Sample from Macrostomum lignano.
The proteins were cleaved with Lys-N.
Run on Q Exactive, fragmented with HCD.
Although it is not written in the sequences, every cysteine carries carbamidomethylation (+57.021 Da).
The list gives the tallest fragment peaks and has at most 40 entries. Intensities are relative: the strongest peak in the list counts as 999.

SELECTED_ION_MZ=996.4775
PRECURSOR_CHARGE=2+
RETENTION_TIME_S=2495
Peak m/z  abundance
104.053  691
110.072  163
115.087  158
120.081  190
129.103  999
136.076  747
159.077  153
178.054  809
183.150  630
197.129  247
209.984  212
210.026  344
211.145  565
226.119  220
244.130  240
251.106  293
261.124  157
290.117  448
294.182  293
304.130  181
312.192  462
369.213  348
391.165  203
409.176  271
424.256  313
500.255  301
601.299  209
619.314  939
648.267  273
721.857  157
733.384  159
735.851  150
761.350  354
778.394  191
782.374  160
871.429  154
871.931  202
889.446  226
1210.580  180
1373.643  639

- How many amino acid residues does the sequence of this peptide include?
  It has 18 residues.

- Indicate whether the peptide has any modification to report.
  No modifications to list.

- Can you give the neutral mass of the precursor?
  1990.940 Da, where the mass equals 2 times (m/z − 1.00728).

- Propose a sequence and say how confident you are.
  KDMSGELKGTYYPLTGMT
Confidence in the match: 0.99

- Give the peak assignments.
  * 104.05 = imm(M)
* 136.08 = imm(Y)
* 159.08 = int(GT)
* 183.15 = int(PL-28)
* 211.15 = int(PL)
* 226.12 = b2-18
* 244.13 = b2
* 251.11 = y2
* 261.12 = int(YP)
* 290.12 = y3-18
* 294.18 = int(PLT-18)
* 312.19 = int(PLT)
* 369.21 = int(PLTG)
* 391.17 = y4-18
* 409.18 = y4
* 500.26 = int(PLTGM)
* 601.30 = y6-18
* 619.31 = y6
* 648.27 = b6
* 735.85 = b13(2+)
* 761.35 = b7
* 782.37 = y7
* 871.43 = b16(2+)
* 871.93 = b16(2+) iso1
* 889.45 = b8
* 1210.58 = b11
* 1373.64 = b12

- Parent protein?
  Arginine kinase (A0A1I8ILA6), residues 186 to 203; it is shared, with other genes numbering 6.